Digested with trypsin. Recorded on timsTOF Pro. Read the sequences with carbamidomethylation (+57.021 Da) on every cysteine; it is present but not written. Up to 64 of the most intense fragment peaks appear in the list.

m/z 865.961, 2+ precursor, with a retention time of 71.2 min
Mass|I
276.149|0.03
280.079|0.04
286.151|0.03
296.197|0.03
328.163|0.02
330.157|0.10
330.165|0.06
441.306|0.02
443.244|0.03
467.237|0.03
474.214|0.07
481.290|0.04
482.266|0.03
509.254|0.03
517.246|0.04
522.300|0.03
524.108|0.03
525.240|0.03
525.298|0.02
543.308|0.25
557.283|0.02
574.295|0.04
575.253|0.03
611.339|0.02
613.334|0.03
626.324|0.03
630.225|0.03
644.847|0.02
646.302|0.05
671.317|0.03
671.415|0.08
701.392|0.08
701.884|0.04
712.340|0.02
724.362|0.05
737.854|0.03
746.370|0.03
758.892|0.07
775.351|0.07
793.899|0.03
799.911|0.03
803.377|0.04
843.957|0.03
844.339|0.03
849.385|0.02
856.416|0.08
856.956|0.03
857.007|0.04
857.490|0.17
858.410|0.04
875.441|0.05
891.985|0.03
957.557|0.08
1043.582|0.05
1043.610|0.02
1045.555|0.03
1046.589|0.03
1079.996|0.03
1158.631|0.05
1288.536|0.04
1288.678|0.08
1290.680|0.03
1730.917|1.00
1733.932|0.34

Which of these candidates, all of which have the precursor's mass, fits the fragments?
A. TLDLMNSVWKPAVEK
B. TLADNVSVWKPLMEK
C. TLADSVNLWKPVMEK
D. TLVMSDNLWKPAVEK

TLDLMNSVWKPAVEK, candidate A.

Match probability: 99%
Fragment annotation:
mz,ion
330.17,b3
443.24,b4
522.30,y9++
525.30,y5-H2O
543.31,y5
574.30,b5
644.85,y11++
671.32,b6-NH3
671.42,y6
701.39,y12++
758.89,y13++
775.35,b7
856.42,b8-H2O
856.96,prec-H2O++
857.49,y7
1043.58,y9
1288.68,y11
1730.92,prec